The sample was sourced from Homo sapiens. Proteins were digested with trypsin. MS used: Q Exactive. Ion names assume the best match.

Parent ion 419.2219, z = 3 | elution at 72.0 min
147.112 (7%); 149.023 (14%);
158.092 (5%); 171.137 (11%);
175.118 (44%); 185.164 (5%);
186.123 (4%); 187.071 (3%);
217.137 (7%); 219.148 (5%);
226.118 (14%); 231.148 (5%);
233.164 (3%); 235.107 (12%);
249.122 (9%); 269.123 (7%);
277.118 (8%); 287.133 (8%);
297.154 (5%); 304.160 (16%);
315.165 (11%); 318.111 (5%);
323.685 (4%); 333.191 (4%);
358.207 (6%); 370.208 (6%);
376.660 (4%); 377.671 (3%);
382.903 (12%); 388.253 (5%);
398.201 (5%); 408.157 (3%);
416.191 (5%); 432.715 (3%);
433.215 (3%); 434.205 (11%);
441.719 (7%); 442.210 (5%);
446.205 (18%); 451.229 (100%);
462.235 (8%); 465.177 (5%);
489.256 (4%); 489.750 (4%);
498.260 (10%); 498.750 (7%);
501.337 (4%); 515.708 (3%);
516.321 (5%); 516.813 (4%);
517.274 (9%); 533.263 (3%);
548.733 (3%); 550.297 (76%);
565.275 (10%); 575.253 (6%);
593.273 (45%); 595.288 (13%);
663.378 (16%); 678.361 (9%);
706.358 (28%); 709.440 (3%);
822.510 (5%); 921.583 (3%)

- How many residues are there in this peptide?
  It has 10 residues.

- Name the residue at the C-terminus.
  Arginine, written R.

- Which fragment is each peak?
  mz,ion
175.118,y1
304.160,y2
451.229,y3
226.118,y3++
550.297,y4
663.378,y5
186.123,b2
315.165,b3
446.205,b4
593.273,b5
706.358,b6
158.092,y1-NH3
287.133,y2-NH3
433.215,y3-H2O
434.205,y3-NH3
297.154,b3-H2O
565.275,a5
678.361,a6
187.071,int GE
249.122,int FE-CO
277.118,int FE
318.111,int GEM
408.157,int EMF
465.177,int GEMF

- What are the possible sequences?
  1) KGEMFLVFER (99%)

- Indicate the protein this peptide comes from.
  E3 ubiquitin-protein ligase SH3RF1 (SH3RF1, Q7Z6J0), residues 468 to 477.

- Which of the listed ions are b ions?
  b2, b3, b4, b5 and b6.